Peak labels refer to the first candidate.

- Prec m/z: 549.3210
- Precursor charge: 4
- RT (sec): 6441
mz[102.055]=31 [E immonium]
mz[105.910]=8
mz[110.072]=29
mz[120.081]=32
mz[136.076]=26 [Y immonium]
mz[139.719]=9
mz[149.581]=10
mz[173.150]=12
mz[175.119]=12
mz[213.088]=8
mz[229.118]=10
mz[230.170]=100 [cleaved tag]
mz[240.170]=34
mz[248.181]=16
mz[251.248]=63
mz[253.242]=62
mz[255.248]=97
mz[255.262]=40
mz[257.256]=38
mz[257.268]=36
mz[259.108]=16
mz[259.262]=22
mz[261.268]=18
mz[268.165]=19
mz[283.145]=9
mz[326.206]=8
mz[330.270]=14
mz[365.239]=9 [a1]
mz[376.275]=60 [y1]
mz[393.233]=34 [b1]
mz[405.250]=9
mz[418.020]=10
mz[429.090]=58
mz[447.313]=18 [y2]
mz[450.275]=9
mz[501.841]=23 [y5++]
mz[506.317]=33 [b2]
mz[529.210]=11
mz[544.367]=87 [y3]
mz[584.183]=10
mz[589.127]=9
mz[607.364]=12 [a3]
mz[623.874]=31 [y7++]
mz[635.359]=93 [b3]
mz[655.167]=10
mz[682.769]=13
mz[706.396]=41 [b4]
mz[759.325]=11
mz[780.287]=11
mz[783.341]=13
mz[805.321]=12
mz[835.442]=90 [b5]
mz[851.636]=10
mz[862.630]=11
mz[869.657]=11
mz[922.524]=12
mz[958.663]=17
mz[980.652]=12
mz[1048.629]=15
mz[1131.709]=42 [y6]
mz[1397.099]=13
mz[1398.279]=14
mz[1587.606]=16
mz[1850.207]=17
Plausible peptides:
1. [TMT6plex]-YLEAELDETK[TMT6plex]PAK[TMT6plex] [near certain]
Mods: a TMT 6/10/11-plex tag on the N-terminus, a TMT 6/10/11-plex tag on K10 and a TMT 6/10/11-plex tag on K13
Elemental formula: C91[13C]12H167N18[15N]3O30
Error: +2.2 ppm
Intensity explained: 43%
Cleavages seen: 11 of 12
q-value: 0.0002

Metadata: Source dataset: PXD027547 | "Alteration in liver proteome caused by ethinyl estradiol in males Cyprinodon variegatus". The material is from Cyprinodon variegatus. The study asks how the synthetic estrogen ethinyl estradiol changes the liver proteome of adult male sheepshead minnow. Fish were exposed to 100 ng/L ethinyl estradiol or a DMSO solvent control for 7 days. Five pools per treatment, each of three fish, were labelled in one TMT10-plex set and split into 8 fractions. Conditions of this sample: run type: fraction series; material: liver; sex: male; TMT mix: 5 ethinyl estradiol 100 ng/L pools and 5 solvent control (DMSO) pools; time: 7 days exposure. Proteins were subjected to digestion with trypsin. The experiment used LTQ Orbitrap Elite as its mass spectrometer.